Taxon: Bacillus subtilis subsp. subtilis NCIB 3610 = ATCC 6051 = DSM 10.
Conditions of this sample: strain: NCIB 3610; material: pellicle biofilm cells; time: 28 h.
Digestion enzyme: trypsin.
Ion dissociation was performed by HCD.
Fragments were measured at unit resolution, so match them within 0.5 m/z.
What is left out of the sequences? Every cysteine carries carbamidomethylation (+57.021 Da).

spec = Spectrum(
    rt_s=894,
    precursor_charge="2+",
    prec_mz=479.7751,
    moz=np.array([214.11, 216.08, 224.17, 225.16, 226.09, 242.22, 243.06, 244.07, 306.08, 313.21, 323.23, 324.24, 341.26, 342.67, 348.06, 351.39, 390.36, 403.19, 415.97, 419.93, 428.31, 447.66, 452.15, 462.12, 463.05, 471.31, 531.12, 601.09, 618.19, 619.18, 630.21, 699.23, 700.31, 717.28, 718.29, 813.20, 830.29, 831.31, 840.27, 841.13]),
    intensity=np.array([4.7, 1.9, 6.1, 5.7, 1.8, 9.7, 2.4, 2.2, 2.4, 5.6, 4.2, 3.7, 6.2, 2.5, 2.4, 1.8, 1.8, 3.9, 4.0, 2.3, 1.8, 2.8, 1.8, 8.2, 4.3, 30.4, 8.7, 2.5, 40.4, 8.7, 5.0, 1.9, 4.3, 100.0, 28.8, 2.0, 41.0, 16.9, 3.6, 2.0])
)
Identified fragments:
y3 +NNR 403.19
y4 +Q 531.12
y5 +S 618.19
y6 +V 717.28
y7 +I 830.29
b2 +KI 242.22
b3 +V 341.26
b4 +S 428.31
y6-NH3 700.31
b2-H2O 224.17
b3-H2O 323.23
a2 214.11
a3 313.21
y5 13C 619.18
y6 13C 718.29
y7 13C 831.31
Suggested sequence: KIVSQNNR (prob. 0.99)
Modified residues: none
Theoretical neutral mass: 957.5356 Da
Error: +0.1 ppm
Backbone bonds with an ion: 5 of 7
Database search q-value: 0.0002
Protein match: Plipastatin synthase subunit C (ppsC, P39847)
Location: 448-455
Taxon: Bacillus subtilis
Stretches of unproven order: N6-R8